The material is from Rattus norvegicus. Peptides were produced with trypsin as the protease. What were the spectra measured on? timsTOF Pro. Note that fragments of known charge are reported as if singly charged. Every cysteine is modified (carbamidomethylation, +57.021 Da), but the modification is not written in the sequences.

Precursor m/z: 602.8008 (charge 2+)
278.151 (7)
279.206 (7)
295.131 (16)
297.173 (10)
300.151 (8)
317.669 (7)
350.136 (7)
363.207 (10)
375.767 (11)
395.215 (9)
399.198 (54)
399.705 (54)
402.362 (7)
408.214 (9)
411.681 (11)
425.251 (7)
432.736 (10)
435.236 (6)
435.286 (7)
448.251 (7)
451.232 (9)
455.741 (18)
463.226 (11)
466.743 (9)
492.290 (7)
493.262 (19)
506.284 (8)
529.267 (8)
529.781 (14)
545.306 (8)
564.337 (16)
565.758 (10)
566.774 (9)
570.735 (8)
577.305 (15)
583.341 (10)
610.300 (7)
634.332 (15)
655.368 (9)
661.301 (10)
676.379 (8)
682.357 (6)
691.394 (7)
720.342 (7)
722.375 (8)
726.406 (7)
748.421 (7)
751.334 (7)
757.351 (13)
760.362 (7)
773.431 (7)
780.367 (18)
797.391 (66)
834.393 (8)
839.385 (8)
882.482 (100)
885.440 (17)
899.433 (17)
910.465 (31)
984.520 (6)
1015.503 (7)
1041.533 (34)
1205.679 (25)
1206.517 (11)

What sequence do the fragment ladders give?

The neutral mass of the precursor (m/z 602.8008, 2+) is 1203.587 Da.

y ladder from the C-terminus, baseline water + proton = 19.018:
y2 295.131: +276.113 = a gap that may be E + F (this step gives no order)
y3 408.214: +113.083 = L/I
y ion 757.351: +349.137 = a gap that may be W + Y (this step gives no order)
y ion 885.440: +128.089 = K
y ion 984.520: +99.080 = V
y ion 1041.533: +57.013 = G
Gap between the last y ion and the whole peptide (MH+): 163.06 = Y

b series, N-terminal end first, starting from the mass of a proton (1.007):
b ion 448.251: +447.244 = a gap that this step does not resolve
b ion 545.306: +97.055 = P
b ion 682.357: +137.051 = H
b ion 797.391: +115.034 = D
b ion 910.465: +113.074 = L/I
Interval from the last b ion to the full peptide (MH+ less H2O): 276.12 = a gap that may be E + F (this step gives no order)

Together the steps give YGVKPHDL(276.113 Da), with each open stretch written as its mass. Leu and Ile weigh the same, so both are written L.

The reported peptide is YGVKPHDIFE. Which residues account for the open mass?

FE weighs 276.111, for the gap of 276.113.
Total: 1203.592 Da calculated, 1203.587 Da from the precursor.

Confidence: 99%
Peak labels:
295.131  y2
399.198  b7 2+
408.214  y3
448.251  b4
455.741  b8 2+
463.226  PHDI internal
529.267  b9 2+
545.306  b5
610.300  PHDIF internal
682.357  b6
757.351  y6
780.367  b7-NH3
797.391  b7
882.482  a8
885.440  y7
910.465  b8
984.520  y8
1041.533  y9